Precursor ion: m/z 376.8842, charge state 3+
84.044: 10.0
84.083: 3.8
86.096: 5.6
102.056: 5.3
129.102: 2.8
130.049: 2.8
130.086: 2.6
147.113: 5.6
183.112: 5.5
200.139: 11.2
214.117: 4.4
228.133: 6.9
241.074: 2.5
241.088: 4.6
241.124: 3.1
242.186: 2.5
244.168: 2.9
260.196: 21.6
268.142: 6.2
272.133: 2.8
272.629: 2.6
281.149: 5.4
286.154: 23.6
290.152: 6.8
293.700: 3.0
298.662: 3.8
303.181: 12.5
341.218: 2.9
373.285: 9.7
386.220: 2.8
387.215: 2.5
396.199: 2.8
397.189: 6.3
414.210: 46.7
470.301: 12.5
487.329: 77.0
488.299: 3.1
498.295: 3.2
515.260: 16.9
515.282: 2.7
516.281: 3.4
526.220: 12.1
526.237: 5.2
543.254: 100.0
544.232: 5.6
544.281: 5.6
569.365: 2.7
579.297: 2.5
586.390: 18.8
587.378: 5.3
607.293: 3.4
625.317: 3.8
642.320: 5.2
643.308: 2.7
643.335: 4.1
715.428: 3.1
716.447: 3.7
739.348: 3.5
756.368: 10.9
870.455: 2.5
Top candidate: REQEVNILK [99%]
Elemental formula: C48H85N15O16
Precursor error: +0.8 ppm
Matched intensity: 80%
Bond coverage: 7 of 8
Taxon: Homo sapiens
Peak labels:
imm(E-H2O) 84.044
imm(L/I) 86.096
imm(E) 102.056
y1-H2O 129.102
y1-NH3 130.086
y1 147.113
int. NI-CO 200.139
int. VN 214.117
int. NI 228.133
y2-H2O 242.186
y4++ 244.168
y2 260.196
b2-H2O 268.142
b4++ 272.133
b2 286.154
y5++ 293.700
int. NIL 341.218
y3 373.285
a3 386.220
b3-H2O 396.199
b3-NH3 397.189
b3 414.210
y4-NH3 470.301
y4 487.329
a4 515.260
b4-NH3 526.220
b4 543.254
y5-NH3 569.365
y5 586.390
b5 642.320
y6 715.428
b6-NH3 739.348
b6 756.368

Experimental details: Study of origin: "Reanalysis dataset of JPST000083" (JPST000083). The sample under study is from Homo sapiens. Conditions of this sample: strain: 414C2 induced pluripotent stem cell line; material: cells. The enzyme used for digestion was trypsin. Instrument used: TripleTOF 5600.